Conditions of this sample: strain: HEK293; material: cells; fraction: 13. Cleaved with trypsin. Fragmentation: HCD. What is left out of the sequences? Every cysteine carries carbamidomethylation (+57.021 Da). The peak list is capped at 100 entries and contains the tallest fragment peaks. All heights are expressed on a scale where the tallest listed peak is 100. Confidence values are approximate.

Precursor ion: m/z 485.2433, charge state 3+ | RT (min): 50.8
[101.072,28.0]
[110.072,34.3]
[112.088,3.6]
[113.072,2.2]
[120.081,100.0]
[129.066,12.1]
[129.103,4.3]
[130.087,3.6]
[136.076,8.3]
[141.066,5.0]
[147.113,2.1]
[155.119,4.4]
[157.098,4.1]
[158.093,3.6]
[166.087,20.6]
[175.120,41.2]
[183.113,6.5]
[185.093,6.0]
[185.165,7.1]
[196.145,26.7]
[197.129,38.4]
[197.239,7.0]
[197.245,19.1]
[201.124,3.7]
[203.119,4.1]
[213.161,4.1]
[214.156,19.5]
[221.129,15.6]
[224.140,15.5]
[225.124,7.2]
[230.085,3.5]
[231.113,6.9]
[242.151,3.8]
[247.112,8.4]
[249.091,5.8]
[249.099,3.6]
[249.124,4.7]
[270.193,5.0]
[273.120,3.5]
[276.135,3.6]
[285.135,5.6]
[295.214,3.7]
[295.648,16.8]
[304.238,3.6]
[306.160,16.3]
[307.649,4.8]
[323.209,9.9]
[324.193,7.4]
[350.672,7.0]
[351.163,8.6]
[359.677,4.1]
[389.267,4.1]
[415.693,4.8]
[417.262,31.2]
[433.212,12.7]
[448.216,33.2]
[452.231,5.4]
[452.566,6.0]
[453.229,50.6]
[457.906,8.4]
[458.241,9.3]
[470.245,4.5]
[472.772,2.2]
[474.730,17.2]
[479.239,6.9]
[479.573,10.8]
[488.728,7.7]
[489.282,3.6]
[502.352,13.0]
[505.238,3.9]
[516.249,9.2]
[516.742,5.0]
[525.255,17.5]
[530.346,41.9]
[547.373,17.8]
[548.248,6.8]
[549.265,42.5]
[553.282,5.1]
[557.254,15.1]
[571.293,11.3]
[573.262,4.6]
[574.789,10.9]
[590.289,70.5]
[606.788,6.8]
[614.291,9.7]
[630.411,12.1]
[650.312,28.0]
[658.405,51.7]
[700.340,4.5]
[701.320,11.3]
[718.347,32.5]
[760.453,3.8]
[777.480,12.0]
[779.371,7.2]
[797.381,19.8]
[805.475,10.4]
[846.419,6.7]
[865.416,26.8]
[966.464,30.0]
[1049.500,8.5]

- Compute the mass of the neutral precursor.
  Neutral mass = 3 × (m/z − 1.00728) = 1452.708 Da.

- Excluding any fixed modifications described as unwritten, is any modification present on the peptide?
  Yes, report oxidation on M4.

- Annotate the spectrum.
  175.120 (y1 +R) | 306.160 (y2 +M) | 453.229 (y3 +F) | 590.289 (y4 +H) | 295.648 (y4(2+)) | 718.347 (y5 +Q) | 359.677 (y5(2+)) | 865.416 (y6 +F) | 433.212 (y6(2+)) | 966.464 (y7 +T) | 557.254 (y8(2+) +M(ox)) | 606.788 (y9(2+) +V) | 242.151 (b2 +QL) | 574.789 (b9(2+)) | 158.093 (y1-17) | 573.262 (y4-17) | 701.320 (y5-17) | 351.163 (y5-17(2+)) | 474.730 (y7-18(2+)) | 1049.500 (y8-64) | 525.255 (y8-64(2+)) | 548.248 (y8-18(2+)) | 224.140 (b2-18) | 225.124 (b2-17) | 323.209 (b3-18) | 324.193 (b3-17) | 470.245 (b4-18) | 571.293 (b5-18) | 846.419 (b7-18) | 101.072 (a1) | 214.156 (a2) | 479.239 (parent-18(3+)) | 185.165 (int LV-28) | 213.161 (int LV) | 221.129 (int TF-28) | 231.113 (int TF-18) | 247.112 (int VM(ox)) | 249.091 (int M(ox)T) | 249.124 (int TF) | 276.135 (int FQ) | 285.135 (int HF) | 110.072 (Imm-H) | 112.088 (Imm-R-17) | 120.081 (Imm-F) | 479.573 (parent-18(3+) M+1)

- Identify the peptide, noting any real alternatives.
  QLVM(ox)TFQHFMR
Estimated confidence: 99%

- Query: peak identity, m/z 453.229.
  The annotation at m/z 453.229 is y3, which stands for the last 3 residues (FMR), charge 1+.

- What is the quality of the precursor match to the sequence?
  Computed m/z 485.2408, giving +5.1 ppm error.

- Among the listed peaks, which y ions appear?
  y1, y2, y3, y4, y5, y6, y7, y8 and y9.